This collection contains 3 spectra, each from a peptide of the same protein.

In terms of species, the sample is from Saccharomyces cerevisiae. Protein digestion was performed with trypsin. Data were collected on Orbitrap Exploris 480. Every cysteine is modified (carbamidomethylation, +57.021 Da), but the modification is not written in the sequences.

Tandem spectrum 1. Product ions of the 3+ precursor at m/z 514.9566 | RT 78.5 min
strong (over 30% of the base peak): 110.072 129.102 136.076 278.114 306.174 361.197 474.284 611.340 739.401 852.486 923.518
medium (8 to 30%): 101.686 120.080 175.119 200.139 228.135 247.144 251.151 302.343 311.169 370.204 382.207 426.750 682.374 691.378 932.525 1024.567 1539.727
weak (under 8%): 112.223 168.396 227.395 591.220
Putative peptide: KYNLTAIGAHIWR
Est. probability: 0.99
Other possibilities: none in contention
Annotated peaks:
- 175.119: y1
- 361.197: y2
- 474.284: y3
- 611.340: y4
- 306.174: y4++
- 682.374: y5
- 739.401: y6
- 370.204: y6++
- 852.486: y7
- 426.750: y7++
- 923.518: y8
- 1024.567: y9
- 691.378: b6
- 932.525: b9
- 200.139: int(NL-CO)
- 228.135: int(NL)
- 251.151: int(HI)
- 278.114: int(YN)
- 110.072: H immonium
- 136.076: Y immonium

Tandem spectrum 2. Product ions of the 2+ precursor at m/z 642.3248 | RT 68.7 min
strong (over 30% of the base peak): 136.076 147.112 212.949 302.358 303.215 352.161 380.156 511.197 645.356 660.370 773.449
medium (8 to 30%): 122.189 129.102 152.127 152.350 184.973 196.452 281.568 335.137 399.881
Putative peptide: (-17.03)-QGPNMLEIDRK
Est. probability: 0.99
Other possibilities: none in contention
Annotated peaks:
- 147.112: y1
- 303.215: y2
- 660.370: y5
- 773.449: y6
- 380.156: b4
- 511.197: b5
- 129.102: y1-H2O
- 352.161: a4

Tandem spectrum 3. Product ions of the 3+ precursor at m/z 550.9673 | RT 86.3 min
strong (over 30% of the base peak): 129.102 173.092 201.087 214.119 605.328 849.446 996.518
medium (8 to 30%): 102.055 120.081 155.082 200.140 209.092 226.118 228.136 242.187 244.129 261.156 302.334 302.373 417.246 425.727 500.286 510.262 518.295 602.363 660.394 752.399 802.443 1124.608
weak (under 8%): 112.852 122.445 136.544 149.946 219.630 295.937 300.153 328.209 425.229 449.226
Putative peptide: AEVNIKFPFSTGVNK
Est. probability: 0.99
Other possibilities: none in contention
Annotated peaks:
- 261.156: y2
- 417.246: y4
- 518.295: y5
- 605.328: y6
- 752.399: y7
- 849.446: y8
- 425.229: y8++
- 996.518: y9
- 1124.608: y10
- 201.087: b2
- 300.153: b3
- 802.443: b7
- 129.102: y1-H2O
- 244.129: y2-NH3
- 500.286: y5-H2O
- 510.262: b5-NH3
- 173.092: a2
- 200.140: int(NI-CO)
- 214.119: int(VN)
- 228.136: int(NI)
- 242.187: int(IK)
- 102.055: E immonium
- 120.081: F immonium

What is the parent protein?
Large ribosomal subunit protein mL38 (MRPL35, Q06678).

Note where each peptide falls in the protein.
AEVNIKFPFSTGVNK (176-190), QGPNMLEIDRK (303-313), KYNLTAIGAHIWR (328-340).

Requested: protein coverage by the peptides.
Sequence coverage: 39/367 residues, 11%.